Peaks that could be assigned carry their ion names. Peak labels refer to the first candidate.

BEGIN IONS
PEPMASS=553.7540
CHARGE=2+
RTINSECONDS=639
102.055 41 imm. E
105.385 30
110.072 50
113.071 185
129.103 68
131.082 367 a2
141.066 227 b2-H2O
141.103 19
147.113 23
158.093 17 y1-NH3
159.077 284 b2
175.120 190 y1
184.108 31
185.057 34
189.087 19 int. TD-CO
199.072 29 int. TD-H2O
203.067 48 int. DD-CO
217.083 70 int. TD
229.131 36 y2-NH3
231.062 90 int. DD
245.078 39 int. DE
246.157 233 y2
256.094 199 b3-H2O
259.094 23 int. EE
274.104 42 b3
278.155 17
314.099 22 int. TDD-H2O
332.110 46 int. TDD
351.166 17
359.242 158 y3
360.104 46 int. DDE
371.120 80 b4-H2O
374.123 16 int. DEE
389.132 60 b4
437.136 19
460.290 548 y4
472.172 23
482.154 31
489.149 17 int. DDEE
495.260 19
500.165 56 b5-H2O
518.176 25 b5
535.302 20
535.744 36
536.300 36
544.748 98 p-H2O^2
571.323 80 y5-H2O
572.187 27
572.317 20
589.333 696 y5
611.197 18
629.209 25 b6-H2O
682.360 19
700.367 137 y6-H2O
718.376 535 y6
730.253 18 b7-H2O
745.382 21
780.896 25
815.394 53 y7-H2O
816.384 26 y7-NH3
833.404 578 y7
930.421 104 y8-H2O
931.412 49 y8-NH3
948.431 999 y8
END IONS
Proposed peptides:
1. GTDDEETIAR	high
Modified residues: none | Chemical formula: C43H71N13O21 | Calculated mass: 1105.4887 Da | Bonds covered: 8 of 9 | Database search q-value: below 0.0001 | Species: Nitratidesulfovibrio vulgaris | Observed mass: 1105.493 Da | Residues the ladder does not order: G1-T2

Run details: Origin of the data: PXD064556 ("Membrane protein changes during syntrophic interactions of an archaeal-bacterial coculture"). The study covers Nitratidesulfovibrio vulgaris str. Hildenborough and Methanococcus maripaludis S2. Experimental condition: material: whole cells; medium: CCMA medium, anaerobic, 37 °C; time: stationary phase. Proteins were digested with trypsin. The fragmentation method was HCD, and the measurements were made on Orbitrap Exploris 480.